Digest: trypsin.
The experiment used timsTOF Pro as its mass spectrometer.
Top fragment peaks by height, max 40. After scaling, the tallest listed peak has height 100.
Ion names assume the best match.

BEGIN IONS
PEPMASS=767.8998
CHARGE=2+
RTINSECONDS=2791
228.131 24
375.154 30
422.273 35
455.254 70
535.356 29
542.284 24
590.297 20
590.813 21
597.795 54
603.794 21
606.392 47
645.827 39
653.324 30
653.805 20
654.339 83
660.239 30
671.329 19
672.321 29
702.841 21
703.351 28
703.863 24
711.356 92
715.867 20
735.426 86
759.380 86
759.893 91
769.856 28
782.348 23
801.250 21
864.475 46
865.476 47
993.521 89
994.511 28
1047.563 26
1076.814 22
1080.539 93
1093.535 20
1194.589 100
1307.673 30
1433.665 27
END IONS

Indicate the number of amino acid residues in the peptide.
13 amino acid residues.

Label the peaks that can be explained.
1194.589	y(10)
1080.539	y(9)
711.356	y(12)++
993.521	y(8)
759.380	precursor-NH3++
735.426	y(6)
654.339	y(11)++
455.254	b(4)
597.795	y(10)++
865.476	y(7) isotope
606.392	y(5)
864.475	y(7)
645.827	y(11)-NH3++
422.273	y(3)
653.324	b(6)-H2O
1307.673	y(11)
535.356	y(4)
228.131	b(2)
542.284	b(5)
782.348	b(7)-H2O
702.841	y(12)-NH3++
671.329	b(6)

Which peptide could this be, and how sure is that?
INLNSEEEALFKK - very strong

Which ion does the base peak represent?
That peak, m/z 1194.589, is y(10): the last 10 residues (NSEEEALFKK), charge 1+.